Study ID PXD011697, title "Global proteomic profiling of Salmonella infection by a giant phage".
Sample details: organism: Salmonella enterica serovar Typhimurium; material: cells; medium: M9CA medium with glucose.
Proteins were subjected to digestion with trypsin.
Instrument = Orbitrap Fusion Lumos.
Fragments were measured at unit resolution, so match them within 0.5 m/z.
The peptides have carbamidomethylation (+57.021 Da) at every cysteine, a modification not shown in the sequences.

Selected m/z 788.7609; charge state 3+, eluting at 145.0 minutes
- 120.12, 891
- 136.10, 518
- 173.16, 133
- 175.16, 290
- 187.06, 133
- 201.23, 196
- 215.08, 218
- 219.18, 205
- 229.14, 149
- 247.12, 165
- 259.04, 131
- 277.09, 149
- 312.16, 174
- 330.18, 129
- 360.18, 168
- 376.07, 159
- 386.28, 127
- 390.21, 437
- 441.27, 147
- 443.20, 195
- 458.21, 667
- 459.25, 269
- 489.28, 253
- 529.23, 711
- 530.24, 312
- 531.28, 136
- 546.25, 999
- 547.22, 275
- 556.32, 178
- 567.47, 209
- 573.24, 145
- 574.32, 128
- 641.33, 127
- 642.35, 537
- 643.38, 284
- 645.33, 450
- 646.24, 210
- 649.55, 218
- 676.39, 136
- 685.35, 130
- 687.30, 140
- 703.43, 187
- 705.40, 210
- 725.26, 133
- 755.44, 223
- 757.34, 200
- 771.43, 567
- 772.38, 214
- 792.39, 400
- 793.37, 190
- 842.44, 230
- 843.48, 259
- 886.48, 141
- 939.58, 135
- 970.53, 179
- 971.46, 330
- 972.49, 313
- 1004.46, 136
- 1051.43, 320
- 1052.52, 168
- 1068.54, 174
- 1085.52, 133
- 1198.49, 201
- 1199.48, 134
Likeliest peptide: M(ox)VLTIEPGIYFIESLLAPWR
Confidence in the match: secure
Alternatives: nothing close
Modified residues: oxidation on M1
Calculated mass: 2363.2599 Da
Matched intensity: 48%
Backbone bonds with an ion: 13 of 19
Stretches of unproven order: M1-V2, T4-E6, P7-I9, P18-W19
Fragment annotation: 175.16: y1, 458.21: y3, 529.23: y4, 642.35: y5, 755.44: y6, 842.44: y7, 971.46: y8, 247.12: b2, 360.18: b3, 703.43: b6, 970.53: b9, 567.47: b10^2+, 641.33: b11^2+, 443.20: b4-18, 556.32: b5-18, 685.35: b6-18, 546.25: a5, 120.12: F immonium, 136.10: Y immonium, 459.25: y3 isotope, 530.24: y4 isotope, 643.38: y5 isotope